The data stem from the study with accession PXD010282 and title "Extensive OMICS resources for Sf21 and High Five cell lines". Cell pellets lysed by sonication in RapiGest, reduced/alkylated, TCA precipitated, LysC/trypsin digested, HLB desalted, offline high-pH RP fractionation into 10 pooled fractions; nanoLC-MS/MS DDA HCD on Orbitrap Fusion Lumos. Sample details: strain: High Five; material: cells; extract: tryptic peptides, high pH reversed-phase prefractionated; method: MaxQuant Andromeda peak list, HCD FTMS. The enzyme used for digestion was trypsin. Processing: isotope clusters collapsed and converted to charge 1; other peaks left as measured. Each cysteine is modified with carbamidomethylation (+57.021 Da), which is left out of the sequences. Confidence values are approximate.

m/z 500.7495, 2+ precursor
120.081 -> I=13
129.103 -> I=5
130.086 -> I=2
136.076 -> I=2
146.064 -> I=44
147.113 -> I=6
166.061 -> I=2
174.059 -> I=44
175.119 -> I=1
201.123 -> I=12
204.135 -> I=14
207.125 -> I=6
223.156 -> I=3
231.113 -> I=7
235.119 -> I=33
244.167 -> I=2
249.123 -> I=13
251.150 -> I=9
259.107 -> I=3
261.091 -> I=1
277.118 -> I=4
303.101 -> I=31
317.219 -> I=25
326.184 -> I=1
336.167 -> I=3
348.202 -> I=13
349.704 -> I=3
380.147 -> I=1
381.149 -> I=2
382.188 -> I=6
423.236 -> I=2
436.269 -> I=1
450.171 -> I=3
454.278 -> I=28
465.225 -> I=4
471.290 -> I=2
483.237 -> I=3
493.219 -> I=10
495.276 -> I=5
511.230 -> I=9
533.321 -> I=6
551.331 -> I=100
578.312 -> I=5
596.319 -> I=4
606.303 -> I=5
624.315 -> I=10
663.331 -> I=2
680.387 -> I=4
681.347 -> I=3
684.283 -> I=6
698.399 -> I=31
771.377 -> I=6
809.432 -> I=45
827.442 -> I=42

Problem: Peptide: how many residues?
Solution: A total of 8 residues.

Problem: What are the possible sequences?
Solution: [Acetyl]-MEFPHIGK [almost certain]

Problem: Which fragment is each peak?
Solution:
immonium F	120.081
y1-H2O	129.103
y1-NH3	130.086
a1	146.064
y1	147.113
b1	174.059
y2	204.135
internal PH-CO	207.125
internal HI-CO	223.156
internal PH	235.119
internal EF-CO	249.123
internal HI	251.150
internal EF-H2O	259.107
internal EF	277.118
b2	303.101
y3	317.219
internal PHI	348.202
y6^2+	349.704
internal FPH	382.188
y4-H2O	436.269
b3	450.171
y4	454.278
internal FPHI	495.276
internal EFPH	511.230
y5	551.331
b5	684.283
y6	698.399
y7-H2O	809.432
y7	827.442